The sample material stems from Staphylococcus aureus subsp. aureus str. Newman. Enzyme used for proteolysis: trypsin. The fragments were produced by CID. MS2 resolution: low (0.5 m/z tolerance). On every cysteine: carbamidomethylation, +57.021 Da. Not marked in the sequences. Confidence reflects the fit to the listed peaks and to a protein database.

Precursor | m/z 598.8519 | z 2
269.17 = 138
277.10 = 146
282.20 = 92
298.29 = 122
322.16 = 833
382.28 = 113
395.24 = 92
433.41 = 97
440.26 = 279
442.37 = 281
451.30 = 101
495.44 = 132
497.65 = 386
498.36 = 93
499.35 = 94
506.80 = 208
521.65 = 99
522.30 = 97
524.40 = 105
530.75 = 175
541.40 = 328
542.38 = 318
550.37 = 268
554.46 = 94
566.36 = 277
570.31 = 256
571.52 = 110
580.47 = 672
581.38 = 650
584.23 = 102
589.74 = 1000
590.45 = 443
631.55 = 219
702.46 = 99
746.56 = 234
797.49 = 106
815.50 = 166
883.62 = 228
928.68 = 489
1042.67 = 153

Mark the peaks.
269.17 [y2 +NK[Label:13C(6)15N(2)]] | 382.28 [y3 +I] | 495.44 [y4 +L] | 631.55 [y5 +K[Label:13C(6)15N(2)]] | 746.56 [y6 +D] | 883.62 [y7 +H] | 442.37 [y7^2] | 506.80 [y8^2 +E] | 451.30 [b4] | 566.36 [b5 +D] | 702.46 [b6 +K[Label:13C(6)15N(2)]] | 815.50 [b7 +L] | 928.68 [b8 +I] | 1042.67 [b9 +N] | 797.49 [b7-H2O] | 433.41 [b4-H2O or y7-H2O^2] | 589.74 [precursor-H2O^2]

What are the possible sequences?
{"LAEHDK[Label:13C(6)15N(2)]LINK[Label:13C(6)15N(2)]": "99%"}

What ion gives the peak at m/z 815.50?
The ion observed at m/z 815.50 is b7. It represents the first 7 residues (LAEHDKL), charge 1+.